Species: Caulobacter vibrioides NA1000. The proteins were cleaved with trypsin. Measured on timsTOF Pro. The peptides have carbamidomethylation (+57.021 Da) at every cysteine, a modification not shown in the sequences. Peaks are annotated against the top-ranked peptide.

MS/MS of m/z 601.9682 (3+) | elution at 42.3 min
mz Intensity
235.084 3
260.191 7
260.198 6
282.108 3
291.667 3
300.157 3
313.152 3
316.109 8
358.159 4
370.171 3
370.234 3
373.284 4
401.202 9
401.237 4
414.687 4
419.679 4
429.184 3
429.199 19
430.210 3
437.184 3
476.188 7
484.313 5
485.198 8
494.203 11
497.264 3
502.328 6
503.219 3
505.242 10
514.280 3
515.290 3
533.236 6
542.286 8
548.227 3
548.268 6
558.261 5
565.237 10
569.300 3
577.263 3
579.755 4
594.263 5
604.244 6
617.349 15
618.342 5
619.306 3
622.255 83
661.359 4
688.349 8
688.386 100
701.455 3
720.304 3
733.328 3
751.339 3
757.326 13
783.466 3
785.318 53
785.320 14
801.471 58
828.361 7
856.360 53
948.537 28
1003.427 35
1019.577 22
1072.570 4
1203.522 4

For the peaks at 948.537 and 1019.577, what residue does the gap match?
Delta = 71.040; match: alanine (A) (residue mass 71.037).

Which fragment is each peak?
y2: 260.198
y3: 373.284
y4: 502.328
y5: 617.349
y6: 688.386
y7: 801.471
y7++: 401.237
y8: 948.537
y9: 1019.577
b4: 437.184
b5: 494.203
b6: 565.237
b7: 622.255
b8: 785.320
b9: 856.360
b10: 1003.427
y4-H2O: 484.313
y7-H2O: 783.466
b2-H2O: 235.084
b5-H2O: 476.188
b7-H2O: 604.244
b9-H2O++: 419.679
a7: 594.263
a8: 757.326
a9: 828.361
internal LAD: 300.157
internal PSGA: 313.152
internal DEI: 358.159
internal PSGAG: 370.171
internal LADE: 429.199
internal PSGAGY: 533.236

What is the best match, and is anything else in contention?
HDPSGAGYAFLADEILK
Chance of being right: 99%

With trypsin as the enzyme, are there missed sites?
It has none.

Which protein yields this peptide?
Aminopeptidase N (pepN, P37893), residues 791 to 807.

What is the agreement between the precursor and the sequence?
The calculated m/z comes out at 601.9686, for an error of -0.6 ppm.

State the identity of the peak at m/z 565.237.
At m/z 565.237: b6, corresponding to the first 6 residues (HDPSGA), charge 1+.